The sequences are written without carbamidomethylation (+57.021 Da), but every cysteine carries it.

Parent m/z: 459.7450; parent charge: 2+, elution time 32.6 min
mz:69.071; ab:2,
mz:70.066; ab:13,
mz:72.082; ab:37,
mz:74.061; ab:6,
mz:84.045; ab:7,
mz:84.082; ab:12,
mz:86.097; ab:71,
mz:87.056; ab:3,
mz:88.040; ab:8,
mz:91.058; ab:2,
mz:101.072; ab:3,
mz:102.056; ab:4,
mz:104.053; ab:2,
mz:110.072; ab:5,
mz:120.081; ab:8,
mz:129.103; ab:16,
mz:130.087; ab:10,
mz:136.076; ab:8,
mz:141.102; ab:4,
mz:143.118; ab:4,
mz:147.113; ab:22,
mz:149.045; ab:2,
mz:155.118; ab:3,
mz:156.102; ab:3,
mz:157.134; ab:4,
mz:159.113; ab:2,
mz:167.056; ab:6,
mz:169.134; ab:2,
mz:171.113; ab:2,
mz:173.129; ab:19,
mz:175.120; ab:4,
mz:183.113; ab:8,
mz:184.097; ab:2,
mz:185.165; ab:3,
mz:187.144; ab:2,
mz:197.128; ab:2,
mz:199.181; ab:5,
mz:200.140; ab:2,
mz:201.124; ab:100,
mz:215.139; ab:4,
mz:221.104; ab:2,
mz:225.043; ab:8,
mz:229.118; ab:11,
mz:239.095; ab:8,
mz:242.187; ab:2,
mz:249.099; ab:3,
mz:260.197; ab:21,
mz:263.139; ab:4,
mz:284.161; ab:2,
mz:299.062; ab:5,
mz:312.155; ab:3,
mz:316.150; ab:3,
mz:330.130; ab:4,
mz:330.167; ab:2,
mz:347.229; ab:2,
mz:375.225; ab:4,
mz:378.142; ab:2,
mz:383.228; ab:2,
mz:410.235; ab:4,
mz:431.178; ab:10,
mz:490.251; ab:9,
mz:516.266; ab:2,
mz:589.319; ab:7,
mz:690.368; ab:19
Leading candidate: DLTVDDIK
Conf.: 0.99
Theoretical neutral mass: 917.4706 Da; Precursor mass error: +5.3 ppm; Explained intensity: 69%; Cleavages seen: 6 of 7; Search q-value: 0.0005; Measured neutral mass: 917.475 Da; Order not fixed by the main ion series: D1-L2
Ions assigned:
| m/z | ion |
|---|---|
| 72.082 | immonium V |
| 74.061 | immonium T |
| 84.082 | immonium K-NH3 |
| 86.097 | immonium L/I |
| 88.040 | a1 |
| 129.103 | y1-H2O |
| 130.087 | y1-NH3 |
| 147.113 | y1 |
| 187.144 | internal-LT-CO |
| 197.128 | internal-LT-H2O |
| 201.124 | a2 |
| 215.139 | internal-LT |
| 229.118 | b2 |
| 242.187 | y2-H2O |
| 260.197 | y2 |
| 312.155 | b3-H2O |
| 316.150 | internal-TVD |
| 330.130 | internal-VDD |
| 330.167 | b3 |
| 375.225 | y3 |
| 431.178 | internal-TVDD |
| 490.251 | y4 |
| 589.319 | y5 |
| 690.368 | y6 |

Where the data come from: For digestion, trypsin was used. Fragmentation = HCD.